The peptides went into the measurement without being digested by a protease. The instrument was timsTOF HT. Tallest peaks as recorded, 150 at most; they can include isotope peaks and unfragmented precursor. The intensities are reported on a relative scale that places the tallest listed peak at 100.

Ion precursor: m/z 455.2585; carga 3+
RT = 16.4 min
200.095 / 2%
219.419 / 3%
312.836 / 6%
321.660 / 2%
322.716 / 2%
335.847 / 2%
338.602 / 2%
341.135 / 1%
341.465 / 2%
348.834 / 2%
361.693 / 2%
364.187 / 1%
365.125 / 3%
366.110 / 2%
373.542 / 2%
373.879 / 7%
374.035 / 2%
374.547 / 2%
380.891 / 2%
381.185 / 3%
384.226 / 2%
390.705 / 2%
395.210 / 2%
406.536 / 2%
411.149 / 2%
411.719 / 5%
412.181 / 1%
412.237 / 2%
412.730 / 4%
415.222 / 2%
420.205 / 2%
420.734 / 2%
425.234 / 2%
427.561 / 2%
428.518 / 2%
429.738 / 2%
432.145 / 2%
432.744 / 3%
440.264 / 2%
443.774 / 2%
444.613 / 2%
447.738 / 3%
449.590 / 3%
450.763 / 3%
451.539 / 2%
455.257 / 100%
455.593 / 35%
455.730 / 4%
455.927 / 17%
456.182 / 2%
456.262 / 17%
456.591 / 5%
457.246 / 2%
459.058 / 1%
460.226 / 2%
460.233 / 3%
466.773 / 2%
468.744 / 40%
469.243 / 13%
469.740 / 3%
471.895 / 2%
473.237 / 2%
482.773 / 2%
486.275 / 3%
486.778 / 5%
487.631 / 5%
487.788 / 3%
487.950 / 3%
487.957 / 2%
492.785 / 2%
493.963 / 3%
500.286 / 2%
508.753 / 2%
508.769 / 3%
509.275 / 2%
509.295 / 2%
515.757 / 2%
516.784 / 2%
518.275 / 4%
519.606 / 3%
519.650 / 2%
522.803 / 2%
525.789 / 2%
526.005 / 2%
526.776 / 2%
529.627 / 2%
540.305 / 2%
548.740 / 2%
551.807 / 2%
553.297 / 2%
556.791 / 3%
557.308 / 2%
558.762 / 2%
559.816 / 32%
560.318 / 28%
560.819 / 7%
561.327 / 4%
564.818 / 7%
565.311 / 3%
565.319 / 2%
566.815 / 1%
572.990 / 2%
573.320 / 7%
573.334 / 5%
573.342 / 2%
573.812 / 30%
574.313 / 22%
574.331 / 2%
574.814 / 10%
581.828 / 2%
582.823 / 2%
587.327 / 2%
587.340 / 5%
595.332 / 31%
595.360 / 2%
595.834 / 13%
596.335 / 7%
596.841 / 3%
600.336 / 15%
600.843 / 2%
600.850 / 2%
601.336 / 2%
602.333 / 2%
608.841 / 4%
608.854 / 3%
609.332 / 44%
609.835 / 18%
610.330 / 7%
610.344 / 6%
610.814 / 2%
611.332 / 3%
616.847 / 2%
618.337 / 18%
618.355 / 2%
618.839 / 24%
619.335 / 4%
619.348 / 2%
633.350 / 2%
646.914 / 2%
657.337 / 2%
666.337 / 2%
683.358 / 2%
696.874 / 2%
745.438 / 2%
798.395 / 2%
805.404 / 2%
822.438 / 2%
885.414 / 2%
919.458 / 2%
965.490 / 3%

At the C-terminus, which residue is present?
Lysine, written K.

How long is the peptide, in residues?
A total of 12 residues.

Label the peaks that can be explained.
466.773,y8++
573.334,y10++
608.854,y11++
666.337,b6
822.438,b7
411.719,b7++
468.744,b8++
573.812,b10++
609.332,b11++
564.818,y10-NH3++
805.404,b7-NH3
919.458,b8-NH3
460.233,b8-NH3++
508.753,b9-NH3++
449.590,precursor-NH3+++
455.257,precursor+++
455.593,precursor+++ M+1
455.927,precursor+++ M+2
456.262,precursor+++ M+3
469.243,b8++ M+1
565.319,y10-NH3++ M+1
574.313,b10++ M+1
574.814,b10++ M+2
609.835,b11++ M+1

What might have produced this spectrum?
FAGRSFRNPLAK 0.99

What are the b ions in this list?
b6, b7, b8, b10 and b11.

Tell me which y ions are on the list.
y8, y10 and y11.

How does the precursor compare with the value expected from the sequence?
The m/z should be 455.2580 in theory, so the error is +1.2 ppm.

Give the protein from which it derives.
Alpha-enolase (Eno1, P17182), residues 423 to 434.